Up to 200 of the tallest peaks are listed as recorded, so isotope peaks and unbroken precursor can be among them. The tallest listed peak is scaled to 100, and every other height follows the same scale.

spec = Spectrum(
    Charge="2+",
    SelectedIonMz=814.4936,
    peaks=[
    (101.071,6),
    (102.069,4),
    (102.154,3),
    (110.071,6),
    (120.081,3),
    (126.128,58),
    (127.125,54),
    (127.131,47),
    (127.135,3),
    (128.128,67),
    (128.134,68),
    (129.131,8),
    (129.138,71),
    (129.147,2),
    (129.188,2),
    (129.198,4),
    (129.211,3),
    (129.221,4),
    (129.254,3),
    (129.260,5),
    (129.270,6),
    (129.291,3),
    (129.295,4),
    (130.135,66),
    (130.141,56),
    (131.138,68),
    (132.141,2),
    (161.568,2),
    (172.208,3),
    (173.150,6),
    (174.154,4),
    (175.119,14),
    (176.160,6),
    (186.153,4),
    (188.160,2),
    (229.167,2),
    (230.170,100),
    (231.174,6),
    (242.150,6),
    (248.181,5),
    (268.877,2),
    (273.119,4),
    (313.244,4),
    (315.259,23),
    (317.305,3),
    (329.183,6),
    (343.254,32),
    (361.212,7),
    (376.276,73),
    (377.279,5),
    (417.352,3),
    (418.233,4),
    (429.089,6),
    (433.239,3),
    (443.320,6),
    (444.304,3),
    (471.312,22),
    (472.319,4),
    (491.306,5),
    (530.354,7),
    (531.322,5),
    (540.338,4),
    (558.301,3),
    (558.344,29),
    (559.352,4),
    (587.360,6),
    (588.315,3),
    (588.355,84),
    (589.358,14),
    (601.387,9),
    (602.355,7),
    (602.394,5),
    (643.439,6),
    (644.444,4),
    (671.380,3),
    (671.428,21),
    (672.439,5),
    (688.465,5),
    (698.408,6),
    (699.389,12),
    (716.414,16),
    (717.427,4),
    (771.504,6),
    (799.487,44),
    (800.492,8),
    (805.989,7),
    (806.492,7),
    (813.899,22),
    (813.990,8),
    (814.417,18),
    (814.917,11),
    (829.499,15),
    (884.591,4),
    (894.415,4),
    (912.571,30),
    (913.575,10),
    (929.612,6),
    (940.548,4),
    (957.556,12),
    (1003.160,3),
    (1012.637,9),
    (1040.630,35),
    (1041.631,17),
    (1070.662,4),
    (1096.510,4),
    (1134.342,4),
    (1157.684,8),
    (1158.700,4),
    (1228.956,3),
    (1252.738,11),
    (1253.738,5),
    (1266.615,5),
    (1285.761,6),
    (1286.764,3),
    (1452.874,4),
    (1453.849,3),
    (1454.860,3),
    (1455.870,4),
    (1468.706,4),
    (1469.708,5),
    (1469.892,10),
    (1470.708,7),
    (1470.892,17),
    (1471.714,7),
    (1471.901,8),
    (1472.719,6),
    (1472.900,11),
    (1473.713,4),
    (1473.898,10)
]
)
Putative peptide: [TMT6plex]-LQSLQLQPDK[TMT6plex]
Confidence in the match: 99%
Modifications: a TMT 6/10/11-plex tag on the N-terminus and a TMT 6/10/11-plex tag on K10; Monoisotopic mass: 1626.9711 Da; Error: +1.0 ppm; Intensity explained: 73%; Cleavages seen: 9 of 9; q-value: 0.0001; Order taken from the database: none
Explained peaks: 101.071 immonium Q, 126.128 tag reporter, 127.125 tag reporter, 127.131 tag reporter, 127.135 tag reporter, 128.128 tag reporter, 128.134 tag reporter, 129.131 tag reporter, 129.138 tag reporter, 130.135 tag reporter, 130.141 tag reporter, 131.138 tag reporter, 132.141 tag reporter iso1, 230.170 cleaved tag, 231.174 cleaved tag iso1, 242.150 internal LQ, 315.259 a1, 329.183 internal QSL, 343.254 b1, 376.276 y1, 377.279 y1 iso1, 443.320 a2, 471.312 b2, 472.319 b2 iso1, 491.306 y2, 530.354 a3, 540.338 b3-H2O, 558.344 b3, 559.352 b3 iso1, 588.355 y3, 589.358 y3 iso1, 671.428 b4, 698.408 y4-H2O, 699.389 y4-NH3, 716.414 y4, 799.487 b5, 800.492 b5 iso1, 829.499 y5, 912.571 b6, 913.575 b6 iso1, 957.556 y6, 1012.637 a7, 1040.630 b7, 1041.631 b7 iso1

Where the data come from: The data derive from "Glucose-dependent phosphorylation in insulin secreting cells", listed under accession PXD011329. The analysed material came from Rattus norvegicus. Proteolysis: trypsin. Acquisition was done on LTQ Orbitrap Elite.